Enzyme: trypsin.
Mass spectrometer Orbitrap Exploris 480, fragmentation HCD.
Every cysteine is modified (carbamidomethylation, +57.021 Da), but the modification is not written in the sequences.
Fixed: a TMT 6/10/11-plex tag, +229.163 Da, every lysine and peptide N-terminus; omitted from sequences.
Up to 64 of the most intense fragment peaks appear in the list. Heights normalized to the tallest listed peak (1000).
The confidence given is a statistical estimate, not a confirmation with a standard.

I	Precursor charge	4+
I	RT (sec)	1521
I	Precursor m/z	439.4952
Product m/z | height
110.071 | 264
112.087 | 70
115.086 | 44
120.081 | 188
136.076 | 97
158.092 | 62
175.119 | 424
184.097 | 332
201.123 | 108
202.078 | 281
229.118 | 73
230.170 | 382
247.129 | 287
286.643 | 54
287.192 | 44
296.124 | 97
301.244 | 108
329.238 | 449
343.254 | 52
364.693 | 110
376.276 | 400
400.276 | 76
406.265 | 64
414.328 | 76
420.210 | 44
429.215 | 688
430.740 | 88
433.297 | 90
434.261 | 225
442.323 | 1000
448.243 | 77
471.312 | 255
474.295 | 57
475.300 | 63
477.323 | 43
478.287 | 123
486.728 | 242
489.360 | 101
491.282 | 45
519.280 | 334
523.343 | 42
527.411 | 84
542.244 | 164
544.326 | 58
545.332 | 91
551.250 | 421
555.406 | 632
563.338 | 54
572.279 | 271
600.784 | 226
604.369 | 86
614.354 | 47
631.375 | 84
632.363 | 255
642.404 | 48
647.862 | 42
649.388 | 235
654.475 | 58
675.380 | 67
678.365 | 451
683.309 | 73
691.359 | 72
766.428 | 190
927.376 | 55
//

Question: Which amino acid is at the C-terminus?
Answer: Arginine (R).

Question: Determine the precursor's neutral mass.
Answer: 1753.952 Da. Working: subtract the proton mass 1.00728 from the m/z, then multiply by 4.

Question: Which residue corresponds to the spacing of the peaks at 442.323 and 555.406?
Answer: Taking the difference yields 113.083, in agreement with leucine or isoleucine (L/I), residue mass 113.084.

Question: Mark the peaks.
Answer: 175.119 = y1; 572.279 = y5; 286.643 = y5++; 364.693 = y6++; 429.215 = y7++; 486.728 = y8++; 551.250 = y9++; 600.784 = y10++; 329.238 = b1; 442.323 = b2; 555.406 = b3; 654.475 = b4; 158.092 = y1-NH3; 420.210 = y7-H2O++; 542.244 = y9-H2O++; 632.363 = b9-NH3++; 301.244 = a1; 414.328 = a2; 527.411 = a3; 201.123 = VE-CO internal; 229.118 = VE internal; 112.087 = immonium R-NH3; 230.170 = whole tag

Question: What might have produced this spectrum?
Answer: VLIVEDERPNADR
Conf.: almost certain

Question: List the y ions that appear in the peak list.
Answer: y1, y5, y6, y7, y8, y9 and y10.